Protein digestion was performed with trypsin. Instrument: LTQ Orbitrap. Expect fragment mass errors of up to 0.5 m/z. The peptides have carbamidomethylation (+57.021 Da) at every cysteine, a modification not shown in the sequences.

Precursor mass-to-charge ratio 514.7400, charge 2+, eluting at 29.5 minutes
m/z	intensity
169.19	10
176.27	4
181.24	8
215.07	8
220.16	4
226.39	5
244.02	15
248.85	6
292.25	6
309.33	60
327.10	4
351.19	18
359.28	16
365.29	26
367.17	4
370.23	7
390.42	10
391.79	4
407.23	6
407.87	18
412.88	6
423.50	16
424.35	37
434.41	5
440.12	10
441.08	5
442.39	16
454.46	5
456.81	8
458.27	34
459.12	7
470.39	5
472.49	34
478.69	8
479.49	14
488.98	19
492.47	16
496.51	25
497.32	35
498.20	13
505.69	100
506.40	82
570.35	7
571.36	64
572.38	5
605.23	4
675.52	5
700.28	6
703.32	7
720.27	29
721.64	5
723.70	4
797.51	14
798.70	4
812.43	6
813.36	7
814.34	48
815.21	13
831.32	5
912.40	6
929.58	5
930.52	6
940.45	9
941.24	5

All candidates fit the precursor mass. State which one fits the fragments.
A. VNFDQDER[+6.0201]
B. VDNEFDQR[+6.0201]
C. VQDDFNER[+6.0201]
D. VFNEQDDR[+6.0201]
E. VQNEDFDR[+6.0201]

It is B, VDNEFDQR[+6.0201]. b and y ion matches: 4 for A, 12 for B, 6 for C, 3 for D and 2 for E.

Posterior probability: 0.99
Labelled peaks:
y_1 181.24
y_2 309.33
y_3 424.35
y_4 571.36
y_5 700.28
y_6 814.34
y_6++ 407.87
y_7 929.58
b_2 215.07
b_4 458.27
b_5 605.23
b_6 720.27
y_2-NH3 292.25
y_3-NH3 407.23
y_6-NH3 797.51
y_7-NH3 912.40
b_4-H2O 440.12
b_6-NH3 703.32
b_7-NH3 831.32
parent-H2O++ 505.69
b_4 isotope 459.12
y_4 isotope 572.38
y_6-NH3 isotope 798.70
y_6 isotope 815.21